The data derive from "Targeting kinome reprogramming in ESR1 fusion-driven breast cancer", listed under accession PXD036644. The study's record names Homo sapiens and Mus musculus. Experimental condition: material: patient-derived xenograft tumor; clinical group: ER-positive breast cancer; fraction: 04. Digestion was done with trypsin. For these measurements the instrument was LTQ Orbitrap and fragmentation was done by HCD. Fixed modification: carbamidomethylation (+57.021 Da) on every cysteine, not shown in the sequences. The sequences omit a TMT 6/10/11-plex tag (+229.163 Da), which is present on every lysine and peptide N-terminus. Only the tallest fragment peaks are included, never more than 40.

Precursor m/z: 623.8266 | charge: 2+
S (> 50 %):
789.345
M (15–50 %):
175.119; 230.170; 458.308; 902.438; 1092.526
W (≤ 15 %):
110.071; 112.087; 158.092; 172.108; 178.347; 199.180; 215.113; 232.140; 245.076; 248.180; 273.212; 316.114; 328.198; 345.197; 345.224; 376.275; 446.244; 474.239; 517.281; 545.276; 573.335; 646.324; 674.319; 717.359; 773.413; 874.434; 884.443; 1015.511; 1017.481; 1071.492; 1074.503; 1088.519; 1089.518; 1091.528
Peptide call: DEAEDLLGR, secure
Elemental formula: C49[13C]4H88N13[15N]O20 | Precursor error: -1.4 ppm | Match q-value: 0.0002 | Measured neutral mass: 1245.639 Da | Residues the ladder does not order: none
Ion assignments:
789.345 b5
458.308 y4
175.119 y1
230.170 intact tag
345.197 b1
674.319 b4
474.239 b2
545.276 b3
773.413 y7
158.092 y1-NH3
215.113 y2-NH3
573.335 y5
446.244 a2
232.140 y2
328.198 y3-NH3
316.114 internal-AED
345.224 y3
245.076 internal-ED
646.324 a4
884.443 y8-H2O
1015.511 b7
112.087 imm(R-NH3)
517.281 a3